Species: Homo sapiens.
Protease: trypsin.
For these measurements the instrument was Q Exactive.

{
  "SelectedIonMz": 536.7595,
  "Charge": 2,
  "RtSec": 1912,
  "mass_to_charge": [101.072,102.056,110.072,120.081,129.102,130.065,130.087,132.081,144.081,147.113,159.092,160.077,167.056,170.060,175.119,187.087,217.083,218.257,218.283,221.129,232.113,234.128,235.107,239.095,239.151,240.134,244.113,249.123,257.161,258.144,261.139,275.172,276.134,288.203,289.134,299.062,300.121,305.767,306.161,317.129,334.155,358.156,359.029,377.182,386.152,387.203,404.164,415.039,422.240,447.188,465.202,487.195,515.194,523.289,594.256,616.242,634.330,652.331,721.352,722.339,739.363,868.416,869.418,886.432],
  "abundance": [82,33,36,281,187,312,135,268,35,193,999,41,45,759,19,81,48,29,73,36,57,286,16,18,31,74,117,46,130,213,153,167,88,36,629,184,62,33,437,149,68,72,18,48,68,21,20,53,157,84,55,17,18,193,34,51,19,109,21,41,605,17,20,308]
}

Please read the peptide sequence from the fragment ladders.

The precursor, m/z 536.7595 with charge state 2+, has neutral mass 1071.504 Da.

The y series is read from the C-terminus and starts from water plus a proton (19.018):
y1 147.113: +128.095 = K
y2 275.172: +128.059 = Q
y3 422.240: +147.068 = F
y4 523.289: +101.049 = T
y5 652.331: +129.042 = E
y6 739.363: +87.032 = S
y7 886.432: +147.069 = F
Going from the last y ion to the whole peptide (MH+): 186.08 = W

The peptide in the match is WFSETFQK, at 1071.503 Da by calculation.

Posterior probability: 99%
Peak assignments: 159.092 immonium W, 739.363 y6+, 306.161 a2+, 886.432 y7+, 120.081 immonium F, 258.144 y2-NH3+, 147.113 y1+, 523.289 y4+, 129.102 y1-H2O+, 275.172 y2+, 422.240 y3+, 130.087 y1-NH3+, 257.161 y2-H2O+, 652.331 y5+, 276.134 internal FQ, 101.072 immonium Q, 334.155 b2+, 465.202 internal FSET, 217.083 internal SE, 377.182 internal TFQ, 249.123 internal TF, 722.339 y6-NH3+, 221.129 internal TF-CO, 102.056 immonium E, 721.352 y6-H2O+, 868.416 y7-H2O+, 235.107 internal FS